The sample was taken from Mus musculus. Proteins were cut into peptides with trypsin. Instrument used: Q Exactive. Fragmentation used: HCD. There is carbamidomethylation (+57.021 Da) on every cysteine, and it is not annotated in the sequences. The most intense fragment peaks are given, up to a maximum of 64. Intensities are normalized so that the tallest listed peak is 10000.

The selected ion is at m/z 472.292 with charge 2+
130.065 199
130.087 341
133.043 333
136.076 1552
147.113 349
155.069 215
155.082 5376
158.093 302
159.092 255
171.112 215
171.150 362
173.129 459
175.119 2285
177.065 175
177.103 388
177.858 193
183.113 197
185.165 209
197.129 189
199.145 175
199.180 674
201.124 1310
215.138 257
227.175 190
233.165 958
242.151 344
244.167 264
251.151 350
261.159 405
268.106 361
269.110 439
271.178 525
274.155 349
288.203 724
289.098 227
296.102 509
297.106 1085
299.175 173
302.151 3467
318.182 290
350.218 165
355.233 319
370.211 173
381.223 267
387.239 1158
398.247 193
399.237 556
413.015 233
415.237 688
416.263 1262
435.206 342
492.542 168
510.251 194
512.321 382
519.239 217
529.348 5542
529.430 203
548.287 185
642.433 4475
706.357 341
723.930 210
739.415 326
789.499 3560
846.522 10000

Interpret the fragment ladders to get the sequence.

The precursor at m/z 472.292 with charge 2+ has a neutral mass of 942.569 Da.

y-ion series, C-terminus onward, starting at 19.018 (water plus a proton):
y1 175.119: +156.101 = R
y2 288.203: +113.084 = L/I
y3 416.263: +128.060 = Q
y4 529.348: +113.085 = L/I
y5 642.433: +113.085 = L/I
y6 789.499: +147.066 = F
y7 846.522: +57.023 = G
Difference between MH+ and the last y ion: 97.05 = P

b-ion ladder, read starting at the N-terminus, from a single proton (1.007):
b2 155.082: +154.075 = maybe G + P; order not shown
b3 302.151: +147.069 = F
b4 415.237: +113.086 = L/I

Calculated mass 942.565 Da; matched peptide PGFIIQLR. Telling L from I takes more than these masses.

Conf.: confident
Assignments:
m/z 175.119: y1
m/z 288.203: y2
m/z 416.263: y3
m/z 529.348: y4
m/z 642.433: y5
m/z 789.499: y6
m/z 846.522: y7
m/z 155.082: b2
m/z 302.151: b3
m/z 415.237: b4
m/z 158.093: y1-NH3
m/z 271.178: y2-NH3
m/z 399.237: y3-NH3
m/z 512.321: y4-NH3
m/z 274.155: a3
m/z 387.239: a4
m/z 199.180: internal-II-CO
m/z 227.175: internal-II
m/z 233.165: internal-FI-CO
m/z 242.151: internal-IQ
m/z 261.159: internal-FI
m/z 318.182: internal-GFI
m/z 355.233: internal-IIQ